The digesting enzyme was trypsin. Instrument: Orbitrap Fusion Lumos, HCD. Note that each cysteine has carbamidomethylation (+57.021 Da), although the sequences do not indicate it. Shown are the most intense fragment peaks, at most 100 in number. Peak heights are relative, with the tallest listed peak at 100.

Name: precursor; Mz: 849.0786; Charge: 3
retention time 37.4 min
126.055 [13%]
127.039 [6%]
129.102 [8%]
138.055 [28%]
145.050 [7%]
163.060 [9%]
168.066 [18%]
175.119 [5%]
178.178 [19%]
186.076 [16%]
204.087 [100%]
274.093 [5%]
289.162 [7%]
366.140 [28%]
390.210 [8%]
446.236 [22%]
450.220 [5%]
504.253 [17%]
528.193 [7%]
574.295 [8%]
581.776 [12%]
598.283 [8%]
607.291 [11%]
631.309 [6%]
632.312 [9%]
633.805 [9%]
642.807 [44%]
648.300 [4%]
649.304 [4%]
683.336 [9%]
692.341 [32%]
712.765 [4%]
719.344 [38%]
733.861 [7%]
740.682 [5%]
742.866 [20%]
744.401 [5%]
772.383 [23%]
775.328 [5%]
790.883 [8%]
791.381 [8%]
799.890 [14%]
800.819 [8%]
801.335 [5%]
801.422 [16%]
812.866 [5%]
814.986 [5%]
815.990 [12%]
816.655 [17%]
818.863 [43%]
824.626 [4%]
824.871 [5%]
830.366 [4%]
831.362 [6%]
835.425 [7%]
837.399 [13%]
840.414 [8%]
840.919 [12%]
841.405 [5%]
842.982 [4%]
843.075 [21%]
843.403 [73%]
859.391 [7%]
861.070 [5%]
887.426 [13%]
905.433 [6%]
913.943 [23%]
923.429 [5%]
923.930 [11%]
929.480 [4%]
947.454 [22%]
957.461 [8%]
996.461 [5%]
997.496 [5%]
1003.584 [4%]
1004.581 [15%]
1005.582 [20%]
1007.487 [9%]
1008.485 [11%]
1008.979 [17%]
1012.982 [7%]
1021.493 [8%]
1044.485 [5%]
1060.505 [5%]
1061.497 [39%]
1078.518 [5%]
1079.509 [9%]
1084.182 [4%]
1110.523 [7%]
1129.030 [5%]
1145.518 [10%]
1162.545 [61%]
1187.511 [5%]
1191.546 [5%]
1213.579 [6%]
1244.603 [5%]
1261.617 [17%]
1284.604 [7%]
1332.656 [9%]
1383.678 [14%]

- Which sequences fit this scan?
  1. TGTKPSAEPQSEAVTNVESQNTNR (99%)

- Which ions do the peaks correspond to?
  175.12 -> y1; 289.16 -> y2; 390.21 -> y3; 504.25 -> y4; 581.78 -> y10^2; 598.28 -> b12-H2O^2; 607.29 -> b12^2; 631.31 -> y11^2; 632.31 -> y5; 633.81 -> b13-H2O^2; 642.81 -> b13^2; 683.34 -> b14-H2O^2; 692.34 -> b14^2; 719.34 -> y6; 733.86 -> b15-H2O^2; 742.87 -> b15^2; 772.38 -> b8; 790.88 -> b16-H2O^2; 791.38 -> b16-NH3^2; 799.89 -> b16^2; 831.36 -> y7-NH3; 840.41 -> b17-H2O^2; 840.92 -> b17-H2O^2 13C; 843.08 -> precursor-H2O^3; 843.40 -> precursor-NH3^3; 887.43 -> y16^2; 905.43 -> b18-NH3^2; 913.94 -> b18^2; 947.45 -> y8; 957.46 -> b19^2; 997.50 -> b10; 1012.98 -> b20-NH3^2; 1021.49 -> b20^2; 1061.50 -> y9; 1078.52 -> b21^2; 1079.51 -> y20^2; 1129.03 -> b22^2; 1145.52 -> y10-NH3; 1162.55 -> y10; 1213.58 -> b12; 1261.62 -> y11; 1284.60 -> b13; 1332.66 -> y12; 1383.68 -> b14

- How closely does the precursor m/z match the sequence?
  Computed m/z 849.0757, giving +3.4 ppm error.

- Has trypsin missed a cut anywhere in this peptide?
  No.

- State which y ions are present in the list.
  y1, y2, y3, y4, y5, y6, y8, y9, y10, y11, y12, y16 and y20.